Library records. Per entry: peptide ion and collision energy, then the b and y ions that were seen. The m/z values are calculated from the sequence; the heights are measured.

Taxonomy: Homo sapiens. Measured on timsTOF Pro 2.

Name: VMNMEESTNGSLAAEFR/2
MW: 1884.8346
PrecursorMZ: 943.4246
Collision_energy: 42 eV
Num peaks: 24
322.187 75 y(2)
345.159 37 b(3)
451.230 47 y(3)
476.200 72 b(4)
522.267 100 y(4)
593.304 38 y(5)
605.242 56 b(5)
706.388 58 y(6)
734.285 29 b(6)
793.420 50 y(7)
821.317 23 b(7)
850.442 37 y(8)
964.485 38 y(9)
1065.532 45 y(10)
1093.429 33 b(10)
1152.564 28 y(11)
1180.461 60 b(11)
1281.607 49 y(12)
1293.545 36 b(12)
1364.582 30 b(13)
1410.650 46 y(13)
1435.619 18 b(14)
1564.662 27 b(15)
1655.733 28 y(15)

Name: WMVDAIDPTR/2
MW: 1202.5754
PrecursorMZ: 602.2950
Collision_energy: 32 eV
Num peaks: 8
318.127 85 b(2)
373.219 37 y(3)
488.246 100 y(4)
601.330 19 y(5)
672.367 34 y(6)
787.394 29 y(7)
886.463 40 y(8)
1017.503 35 y(9)

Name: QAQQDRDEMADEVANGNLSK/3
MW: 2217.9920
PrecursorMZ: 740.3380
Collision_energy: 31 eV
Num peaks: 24
347.229 40 y(3)
456.220 38 b(4)
461.272 28 y(4)
486.212 30 b(8)²⁺
518.293 54 y(5)
523.759 58 y(10)²⁺
551.733 36 b(9)²⁺
559.278 67 y(11)²⁺
587.251 43 b(10)²⁺
632.336 53 y(6)
644.765 70 b(11)²⁺
703.373 44 y(7)
709.286 100 b(12)²⁺
758.820 46 b(13)²⁺
794.339 49 b(14)²⁺
802.442 32 y(8)
931.484 4 y(9)
971.418 31 b(8)
993.435 63 b(18)²⁺
1010.455 38 y(18)²⁺
1045.974 50 y(19)²⁺
1046.511 8 y(10)
1102.458 51 b(9)
1117.548 4 y(11)

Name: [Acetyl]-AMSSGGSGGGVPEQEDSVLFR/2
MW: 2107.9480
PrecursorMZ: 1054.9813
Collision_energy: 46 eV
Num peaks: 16
322.187 53 y(2)
435.271 47 y(3)
533.202 76 b(6)
620.234 43 b(7)
621.372 39 y(5)
734.277 23 b(9)
736.399 39 y(6)
791.299 59 b(10)
865.441 40 y(7)
890.367 45 b(11)
993.500 21 y(8)
1219.595 100 y(10)
1375.685 29 y(12)
1432.707 35 y(13)
1489.728 21 y(14)
1690.803 24 y(17)

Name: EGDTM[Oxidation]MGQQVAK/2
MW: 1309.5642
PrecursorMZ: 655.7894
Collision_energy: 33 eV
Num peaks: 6
445.277 100 y(4)
630.357 91 y(6)
761.397 74 y(7)
866.302 91 b(8)
908.433 98 y(8)
1009.481 57 y(9)

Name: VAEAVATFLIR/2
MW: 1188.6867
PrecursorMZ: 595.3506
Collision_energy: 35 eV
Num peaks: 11
371.193 20 b(4)
401.287 47 y(3)
470.261 35 b(5)
541.298 41 b(6)
548.355 29 y(4)
649.403 87 y(5)
720.440 73 y(6)
819.509 100 y(7)
890.546 33 y(8)
1019.588 54 y(9)
1090.625 29 y(10)

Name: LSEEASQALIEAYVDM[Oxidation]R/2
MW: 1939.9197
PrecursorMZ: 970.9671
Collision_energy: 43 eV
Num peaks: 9
437.181 100 y(3)
617.278 75 b(6)
770.350 44 y(6)
899.393 70 y(7)
929.457 72 b(9)
1012.477 52 y(8)
1125.561 52 y(9)
1242.621 34 b(12)
1411.689 49 y(12)

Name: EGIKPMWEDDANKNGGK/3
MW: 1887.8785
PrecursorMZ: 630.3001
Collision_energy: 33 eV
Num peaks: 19
375.199 74 y(4)
402.204 39 y(8)²⁺
503.294 52 y(5)
524.239 100 y(10)²⁺
617.278 55 y(11)²⁺
617.337 40 y(6)
688.374 33 y(7)
731.325 79 y(13)²⁺
795.372 87 y(14)²⁺
803.401 19 y(8)
842.423 41 b(7)
851.914 40 y(15)²⁺
880.425 45 y(16)²⁺
918.428 18 y(9)
1047.470 12 y(10)
1086.492 37 b(9)
1201.519 23 b(10)
1233.549 35 y(11)
1272.557 44 b(11)